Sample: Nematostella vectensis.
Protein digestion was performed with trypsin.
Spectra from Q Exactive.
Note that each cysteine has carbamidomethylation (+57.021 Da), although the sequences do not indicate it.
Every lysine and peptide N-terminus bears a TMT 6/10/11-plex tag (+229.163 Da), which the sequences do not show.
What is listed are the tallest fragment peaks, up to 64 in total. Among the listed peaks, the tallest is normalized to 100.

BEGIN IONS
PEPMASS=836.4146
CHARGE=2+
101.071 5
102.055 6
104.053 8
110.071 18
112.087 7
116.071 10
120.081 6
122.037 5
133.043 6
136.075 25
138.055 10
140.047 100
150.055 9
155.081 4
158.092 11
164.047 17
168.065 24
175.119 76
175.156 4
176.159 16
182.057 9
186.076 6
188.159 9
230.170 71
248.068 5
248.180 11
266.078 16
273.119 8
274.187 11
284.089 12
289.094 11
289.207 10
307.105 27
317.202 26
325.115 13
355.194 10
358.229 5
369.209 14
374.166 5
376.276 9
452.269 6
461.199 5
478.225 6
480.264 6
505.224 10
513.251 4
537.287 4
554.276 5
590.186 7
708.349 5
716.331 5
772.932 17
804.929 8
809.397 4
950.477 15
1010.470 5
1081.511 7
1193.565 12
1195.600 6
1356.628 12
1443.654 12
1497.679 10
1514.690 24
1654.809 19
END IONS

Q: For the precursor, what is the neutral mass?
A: That works out to 1670.815 Da: (m/z − 1.00728) × 2.

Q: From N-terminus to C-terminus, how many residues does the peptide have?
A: The peptide has 13 residues.

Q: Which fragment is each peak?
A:
ion	m/z
y1	175.119
y4	478.225
b1	317.202
b2	480.264
b3	537.287
b5	708.349
b7	950.477
b8	1081.511
y1-NH3	158.092
y2-NH3	273.119
y3-NH3	374.166
y4-NH3	461.199
a1	289.207
a2	452.269
imm(E)	102.055
imm(M)	104.053
imm(R-NH3)	112.087
imm(Y)	136.075
cleaved tag	230.170

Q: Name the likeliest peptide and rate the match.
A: SYGGNEIMLSTDR
Match probability: 99%

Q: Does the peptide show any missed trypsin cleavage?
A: No.

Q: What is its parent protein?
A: Eukaryotic translation initiation factor 3 subunit I (v1g239264, A7RM20), residues 102 to 114.